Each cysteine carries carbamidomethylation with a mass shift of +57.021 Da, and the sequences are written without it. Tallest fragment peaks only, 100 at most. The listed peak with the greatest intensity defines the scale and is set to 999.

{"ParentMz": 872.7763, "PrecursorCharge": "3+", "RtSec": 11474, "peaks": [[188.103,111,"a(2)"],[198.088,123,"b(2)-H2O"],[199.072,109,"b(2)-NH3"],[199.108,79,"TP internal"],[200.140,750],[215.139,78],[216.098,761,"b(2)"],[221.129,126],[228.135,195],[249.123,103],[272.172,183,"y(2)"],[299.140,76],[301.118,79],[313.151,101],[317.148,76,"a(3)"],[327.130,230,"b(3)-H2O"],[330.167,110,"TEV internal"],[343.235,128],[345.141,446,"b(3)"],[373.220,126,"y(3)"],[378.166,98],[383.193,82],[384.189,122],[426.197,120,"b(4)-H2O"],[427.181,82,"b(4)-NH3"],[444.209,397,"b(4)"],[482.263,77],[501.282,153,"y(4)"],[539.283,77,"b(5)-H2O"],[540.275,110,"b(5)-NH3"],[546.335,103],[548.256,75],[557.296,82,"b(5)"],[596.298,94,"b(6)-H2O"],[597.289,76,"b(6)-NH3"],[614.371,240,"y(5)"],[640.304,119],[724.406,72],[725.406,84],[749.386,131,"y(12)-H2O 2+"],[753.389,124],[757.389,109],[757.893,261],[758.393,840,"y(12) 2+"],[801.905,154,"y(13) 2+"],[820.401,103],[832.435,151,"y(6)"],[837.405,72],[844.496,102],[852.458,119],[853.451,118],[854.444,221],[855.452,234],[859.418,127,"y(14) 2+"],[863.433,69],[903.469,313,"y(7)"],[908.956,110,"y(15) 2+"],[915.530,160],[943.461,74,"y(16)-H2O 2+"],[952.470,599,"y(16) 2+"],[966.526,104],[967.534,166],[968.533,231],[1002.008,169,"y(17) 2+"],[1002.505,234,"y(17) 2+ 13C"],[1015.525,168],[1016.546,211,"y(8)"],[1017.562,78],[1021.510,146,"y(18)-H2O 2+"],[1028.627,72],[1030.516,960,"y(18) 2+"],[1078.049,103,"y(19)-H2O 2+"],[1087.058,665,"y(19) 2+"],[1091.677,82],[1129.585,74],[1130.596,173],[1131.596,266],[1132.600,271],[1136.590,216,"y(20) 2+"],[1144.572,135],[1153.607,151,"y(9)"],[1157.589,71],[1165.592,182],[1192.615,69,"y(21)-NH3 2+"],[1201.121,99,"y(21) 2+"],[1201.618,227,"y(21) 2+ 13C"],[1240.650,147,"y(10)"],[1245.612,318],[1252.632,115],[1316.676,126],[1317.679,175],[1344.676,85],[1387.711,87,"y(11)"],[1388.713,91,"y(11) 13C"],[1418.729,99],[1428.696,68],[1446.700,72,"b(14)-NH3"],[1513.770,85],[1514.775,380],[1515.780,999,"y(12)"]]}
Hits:
1. NTEVLGVSVDSQFSHLAW[+31.9898]IQTPR	90%
Chemical formula: C115H178N32O38
Calculated mass: 2615.2980 Da
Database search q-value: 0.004
Order taken from the database: N1-T2, P22-R23

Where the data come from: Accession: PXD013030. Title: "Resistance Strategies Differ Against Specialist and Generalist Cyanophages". The protease here was trypsin. Acquired on Q Exactive with HCD.